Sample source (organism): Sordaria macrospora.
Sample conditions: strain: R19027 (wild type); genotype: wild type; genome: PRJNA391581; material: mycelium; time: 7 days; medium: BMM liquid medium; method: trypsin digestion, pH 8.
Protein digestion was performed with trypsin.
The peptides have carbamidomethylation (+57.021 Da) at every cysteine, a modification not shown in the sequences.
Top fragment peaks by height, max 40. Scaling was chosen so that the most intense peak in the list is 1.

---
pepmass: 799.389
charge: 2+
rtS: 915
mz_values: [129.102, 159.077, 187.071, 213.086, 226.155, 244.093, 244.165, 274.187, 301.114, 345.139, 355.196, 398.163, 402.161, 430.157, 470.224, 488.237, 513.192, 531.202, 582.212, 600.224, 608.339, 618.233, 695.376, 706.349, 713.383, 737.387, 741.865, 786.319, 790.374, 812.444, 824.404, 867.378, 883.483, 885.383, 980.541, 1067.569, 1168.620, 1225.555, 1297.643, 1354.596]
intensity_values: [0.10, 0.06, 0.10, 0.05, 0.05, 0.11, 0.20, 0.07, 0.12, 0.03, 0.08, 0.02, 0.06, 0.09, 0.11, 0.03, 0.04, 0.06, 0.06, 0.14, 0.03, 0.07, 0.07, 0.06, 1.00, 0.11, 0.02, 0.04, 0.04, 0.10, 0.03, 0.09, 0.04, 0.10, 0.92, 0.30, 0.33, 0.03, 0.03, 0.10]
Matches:
1) DAGGETSPAVPKDEPK (99%)
Modifications: none
Explained intensity: 93%
Protein match: Acetyltransferase component of pyruvate dehydrogenase complex (SMACR_09047, A0A8S8ZK53)
Residues: 126-141
Precursor neutral mass: 1596.763 Da
What each peak is:
- y(6)+, 713.383
- y(9)+, 980.541
- y(11)+, 1168.620
- y(10)+, 1067.569
- y(2)+, 244.165
- b(7)-H2O+, 600.224
- b(4)+, 301.114
- b(3)+, 244.093
- y(4)-H2O+, 470.224
- b(2)+, 187.071
- b(14)+, 1354.596
- b(10)+, 885.383
- y(7)+, 812.444
- y(1)-H2O+, 129.102
- b(10)-H2O+, 867.378
- b(5)+, 430.157
- y(3)-H2O+, 355.196
- b(7)+, 618.233
- y(6)-H2O+, 695.376
- b(6)+, 531.202
- a(5)+, 402.161
- y(14)++, 706.349
- a(2)+, 159.077
- y(2)-H2O+, 226.155
- b(9)+, 786.319
- b(6)-H2O+, 513.192
- y(8)+, 883.483
- parent-H2O++, 790.374
- b(13)+, 1225.555
- y(12)+, 1297.643
- internal GGET, 345.139
- internal PAVPKD, 608.339
- y(4)+, 488.237
- y(15)++, 741.865